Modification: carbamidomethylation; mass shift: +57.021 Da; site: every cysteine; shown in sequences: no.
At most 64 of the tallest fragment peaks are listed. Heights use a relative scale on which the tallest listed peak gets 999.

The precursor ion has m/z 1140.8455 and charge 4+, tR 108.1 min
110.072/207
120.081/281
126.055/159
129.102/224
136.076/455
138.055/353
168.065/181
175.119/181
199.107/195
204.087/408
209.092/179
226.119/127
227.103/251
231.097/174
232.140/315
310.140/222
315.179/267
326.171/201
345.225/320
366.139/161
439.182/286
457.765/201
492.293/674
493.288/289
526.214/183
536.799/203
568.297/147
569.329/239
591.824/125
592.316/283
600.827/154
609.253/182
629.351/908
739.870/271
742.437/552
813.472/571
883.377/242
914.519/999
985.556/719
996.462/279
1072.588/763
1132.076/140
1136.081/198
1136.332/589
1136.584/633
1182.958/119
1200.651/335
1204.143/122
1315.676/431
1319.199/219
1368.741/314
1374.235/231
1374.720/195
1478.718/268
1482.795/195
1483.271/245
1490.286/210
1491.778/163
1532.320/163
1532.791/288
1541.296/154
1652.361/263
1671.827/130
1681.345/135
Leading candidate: EPTESTQQLNKPEVLEVTLNRPFLFAVYDQSATALHFLGR with an M+1 precursor
Estimated probability: 90%
Calculated mass: 4558.3496 Da
Backbone bonds with an ion: 17 of 39
Protein: Angiotensinogen (AGT, P01019)
Location: 429-468
Organism: Homo sapiens
Order not fixed by the main ion series: E1-P2, T3-E16, T18-A26
Assignments: 110.072 (H immonium), 120.081 (F immonium), 136.076 (Y immonium), 175.119 (y1+), 199.107 (a2+), 209.092 (b2-H2O+), 227.103 (b2+), 231.097 (int TE), 232.140 (y2+), 310.140 (b3-H2O+), 315.179 (y5++), 326.171 (int PEV), 345.225 (y3+), 439.182 (b4-H2O+), 457.765 (y8++), 492.293 (y4+), 526.214 (b5-H2O+), 536.799 (y10++), 568.297 (int PEVLE), 591.824 (y11-H2O++), 592.316 (y11-NH3++), 600.827 (y11++), 629.351 (y5+), 739.870 (y13++), 742.437 (y6+), 813.472 (y7+), 883.377 (b8-H2O+), 914.519 (y8+), 985.556 (y9+), 996.462 (b9-H2O+), 1072.588 (y10+), 1136.081 (precursor-H2O++++), 1136.332 (precursor-NH3++++), 1136.584 (precursor-NH3++++ isotope), 1200.651 (y11+), 1315.676 (y12+), 1319.199 (y23++), 1368.741 (y24++), 1483.271 (b26-NH3++), 1491.778 (b26++), 1532.320 (b27-H2O++), 1532.791 (b27-NH3++)

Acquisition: The origin of the sample is Homo sapiens. Dissociation method: HCD.